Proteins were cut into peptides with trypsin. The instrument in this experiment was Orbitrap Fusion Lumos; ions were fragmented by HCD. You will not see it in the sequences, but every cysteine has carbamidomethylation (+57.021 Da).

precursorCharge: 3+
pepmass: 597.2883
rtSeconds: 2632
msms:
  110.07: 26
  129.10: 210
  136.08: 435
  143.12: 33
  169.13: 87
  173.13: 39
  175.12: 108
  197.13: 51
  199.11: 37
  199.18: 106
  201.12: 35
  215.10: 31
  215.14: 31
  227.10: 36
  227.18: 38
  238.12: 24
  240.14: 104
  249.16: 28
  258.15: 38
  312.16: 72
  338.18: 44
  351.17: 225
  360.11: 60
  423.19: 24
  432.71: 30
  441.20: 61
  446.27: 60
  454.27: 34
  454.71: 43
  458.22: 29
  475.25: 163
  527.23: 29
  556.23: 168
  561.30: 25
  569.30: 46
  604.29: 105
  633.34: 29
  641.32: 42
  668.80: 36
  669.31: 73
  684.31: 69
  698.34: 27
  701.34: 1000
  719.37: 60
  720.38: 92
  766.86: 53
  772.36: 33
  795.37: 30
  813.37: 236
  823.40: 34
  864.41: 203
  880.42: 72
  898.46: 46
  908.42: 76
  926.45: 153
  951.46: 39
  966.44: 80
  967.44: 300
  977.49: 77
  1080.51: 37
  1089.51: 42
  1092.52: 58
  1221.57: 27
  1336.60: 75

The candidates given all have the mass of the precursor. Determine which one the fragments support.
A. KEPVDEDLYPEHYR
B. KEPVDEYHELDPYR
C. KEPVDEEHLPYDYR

Answer: A (KEPVDEDLYPEHYR). Matching the b and y ions to the spectrum gives 22 for A, 11 for B and 12 for C.

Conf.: 99%
Assigned peaks: imm. H at 110.07, imm. Y at 136.08, PV-CO internal at 169.13, y1 at 175.12, PV internal at 197.13, EP-CO internal at 199.11, VD internal at 215.10, EP internal at 227.10, y3^2 at 238.12, b2-H2O at 240.14, b2 at 258.15, PVD internal at 312.16, y2 at 338.18, y5^2 at 351.17, DED internal at 360.11, y6^2 at 432.71, EPVD internal at 441.20, b4 at 454.27, y3-NH3 at 458.22, y3 at 475.25, YPEH internal at 527.23, PVDED internal at 556.23, b5 at 569.30, y4 at 604.29, y10^2 at 668.80, PVDEDL internal at 669.31, y5-NH3 at 684.31, b6 at 698.34, y5 at 701.34, y12^2 at 766.86, b7-H2O at 795.37, b7 at 813.37, y6 at 864.41, a8 at 898.46, b8 at 926.45, y7 at 977.49, b9 at 1089.51, y8 at 1092.52, y9 at 1221.57, y10 at 1336.60